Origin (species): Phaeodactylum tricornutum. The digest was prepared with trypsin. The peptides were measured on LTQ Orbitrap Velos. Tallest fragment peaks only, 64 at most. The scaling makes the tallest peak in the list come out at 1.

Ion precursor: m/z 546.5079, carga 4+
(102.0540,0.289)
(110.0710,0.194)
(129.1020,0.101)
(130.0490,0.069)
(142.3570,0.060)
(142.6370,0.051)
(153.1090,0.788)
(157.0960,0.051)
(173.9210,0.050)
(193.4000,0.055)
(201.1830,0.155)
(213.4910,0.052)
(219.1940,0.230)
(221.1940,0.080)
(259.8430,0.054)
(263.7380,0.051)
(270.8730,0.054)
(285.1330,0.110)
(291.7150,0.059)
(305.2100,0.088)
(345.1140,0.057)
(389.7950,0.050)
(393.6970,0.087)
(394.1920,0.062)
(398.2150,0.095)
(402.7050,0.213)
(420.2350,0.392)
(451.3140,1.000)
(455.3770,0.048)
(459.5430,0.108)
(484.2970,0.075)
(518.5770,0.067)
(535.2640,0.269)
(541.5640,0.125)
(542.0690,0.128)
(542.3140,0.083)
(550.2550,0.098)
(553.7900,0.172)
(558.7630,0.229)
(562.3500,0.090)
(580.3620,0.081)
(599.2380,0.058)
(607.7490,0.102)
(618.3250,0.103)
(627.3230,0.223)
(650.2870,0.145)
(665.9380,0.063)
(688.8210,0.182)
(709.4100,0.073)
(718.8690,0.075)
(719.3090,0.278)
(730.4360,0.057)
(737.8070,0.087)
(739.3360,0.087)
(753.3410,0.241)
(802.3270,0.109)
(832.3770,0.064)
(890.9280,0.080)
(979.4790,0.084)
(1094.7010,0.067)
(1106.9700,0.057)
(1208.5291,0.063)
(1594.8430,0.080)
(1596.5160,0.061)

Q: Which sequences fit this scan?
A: (itraq8)-DDDS(ph)LFHLM(ox)EEK(itraq8)
Estimated confidence: 0.99

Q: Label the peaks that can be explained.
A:
| m/z | ion |
|---|---|
| 102.0540 | Imm-E |
| 110.0710 | Imm-H |
| 285.1330 | int. FH |
| 305.2100 | tag ion |
| 398.2150 | int. LFH |
| 420.2350 | b1 |
| 451.3140 | y1 |
| 535.2640 | b2 |
| 550.2550 | y10+++ |
| 553.7900 | y6++ |
| 558.7630 | b7-H3PO4++ |
| 562.3500 | y2-H2O |
| 580.3620 | y2 |
| 607.7490 | b7++ |
| 618.3250 | y7-H2O++ |
| 627.3230 | y7++ |
| 650.2870 | b3 |
| 688.8210 | b9-H3PO4++ |
| 719.3090 | b4-H3PO4 |
| 737.8070 | b9++ |
| 753.3410 | b10-H3PO4++ |
| 802.3270 | b10++ |